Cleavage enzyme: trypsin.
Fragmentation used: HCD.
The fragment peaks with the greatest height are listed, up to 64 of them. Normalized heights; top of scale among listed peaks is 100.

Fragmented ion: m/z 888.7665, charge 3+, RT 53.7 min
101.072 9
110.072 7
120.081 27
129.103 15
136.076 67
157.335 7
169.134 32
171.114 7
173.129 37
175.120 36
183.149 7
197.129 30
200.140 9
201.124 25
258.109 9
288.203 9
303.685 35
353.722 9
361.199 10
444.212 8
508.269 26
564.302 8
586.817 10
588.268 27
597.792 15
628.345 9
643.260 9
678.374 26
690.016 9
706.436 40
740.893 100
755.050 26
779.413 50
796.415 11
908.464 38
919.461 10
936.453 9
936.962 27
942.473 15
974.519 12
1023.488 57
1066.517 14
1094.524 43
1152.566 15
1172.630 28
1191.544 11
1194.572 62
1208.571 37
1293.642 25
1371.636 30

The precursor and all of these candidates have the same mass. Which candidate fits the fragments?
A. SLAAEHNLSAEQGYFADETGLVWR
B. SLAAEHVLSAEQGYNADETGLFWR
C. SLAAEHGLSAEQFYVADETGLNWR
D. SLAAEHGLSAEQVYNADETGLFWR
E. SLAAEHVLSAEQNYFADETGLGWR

Selected: D, SLAAEHGLSAEQVYNADETGLFWR. Matched b and y ions by option: 3 for A, 12 for B, 7 for C, 15 for D and 3 for E.

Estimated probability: 90%
Interpreted peaks:
Q immonium	101.072
H immonium	110.072
F immonium	120.081
Y immonium	136.076
int GL	171.114
a2	173.129
y1	175.120
b2	201.124
int EQ	258.109
y2	361.199
y3	508.269
b12(2+)	597.792
y5	678.374
b8	779.413
y7	908.464
b10-H2O	919.461
y8	1023.488
b11	1066.517
y9	1094.524
y10-NH3	1191.544
b12	1194.572
y10	1208.571
b13	1293.642
y11	1371.636